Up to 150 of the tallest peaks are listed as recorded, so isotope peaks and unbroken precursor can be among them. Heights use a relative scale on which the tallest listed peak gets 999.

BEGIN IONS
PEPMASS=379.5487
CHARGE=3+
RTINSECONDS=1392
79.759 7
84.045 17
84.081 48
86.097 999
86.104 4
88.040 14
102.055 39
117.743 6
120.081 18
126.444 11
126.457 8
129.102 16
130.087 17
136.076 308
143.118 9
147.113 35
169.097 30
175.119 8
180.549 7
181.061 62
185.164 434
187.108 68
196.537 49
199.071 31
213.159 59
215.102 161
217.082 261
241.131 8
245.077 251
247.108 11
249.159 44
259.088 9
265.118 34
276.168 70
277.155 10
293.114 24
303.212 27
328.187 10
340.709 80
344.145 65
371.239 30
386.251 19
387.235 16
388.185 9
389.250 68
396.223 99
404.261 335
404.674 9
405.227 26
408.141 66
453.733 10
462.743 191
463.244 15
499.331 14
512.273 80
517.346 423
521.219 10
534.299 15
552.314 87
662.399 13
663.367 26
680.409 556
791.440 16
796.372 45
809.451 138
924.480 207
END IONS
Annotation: imm. E-H2O = 84.05, imm. K-NH3 = 84.08, imm. L/I = 86.10, imm. D = 88.04, imm. E = 102.06, y1-H2O = 129.10, y1-NH3 = 130.09, imm. Y = 136.08, y1 = 147.11, a2 = 185.16, VD-CO internal = 187.11, b2 = 213.16, VD internal = 215.10, DE-CO internal = 217.08, DE internal = 245.08, YL-CO internal = 249.16, EY-CO internal = 265.12, YL internal = 277.16, EY internal = 293.11, y2 = 303.21, b3 = 328.19, y5(2+) = 340.71, VDE internal = 344.15, LTR internal = 371.24, y3-H2O = 386.25, y3-NH3 = 387.24, y6-H2O(2+) = 396.22, y3 = 404.26, y6(2+) = 405.23, DEY internal = 408.14, y7-H2O(2+) = 453.73, y7(2+) = 462.74, y7(2+) M+1 = 463.24, y4-H2O = 499.33, y8(2+) = 512.27, y4 = 517.35, YLTR internal = 534.30, y5-H2O = 662.40, y5 = 680.41, y6-H2O = 791.44, y6 = 809.45, y7 = 924.48
Assignment: LVDEYLTRK (0.99)
Mods: none
Formula: C51H85N13O16
Monoisotopic mass: 1135.6237 Da
Precursor error: +0.5 ppm
Explained intensity: 90%
Bonds covered: 8 of 8
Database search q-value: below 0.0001
Protein match: Adenosine deaminase domain-containing protein (SMACR_07113, A0A8S8ZWW9)
Observed mass: 1135.624 Da
Residues whose order the peaks leave open: none

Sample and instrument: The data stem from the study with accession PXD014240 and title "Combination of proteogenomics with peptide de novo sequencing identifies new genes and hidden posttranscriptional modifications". This sample is of Sordaria macrospora origin. The sample: strain: R19027 (wild type); genotype: wild type; genome: PRJNA391581; material: mycelium; time: 7 days; medium: BMM liquid medium; method: trypsin digestion, pH 8. Cleaved with trypsin.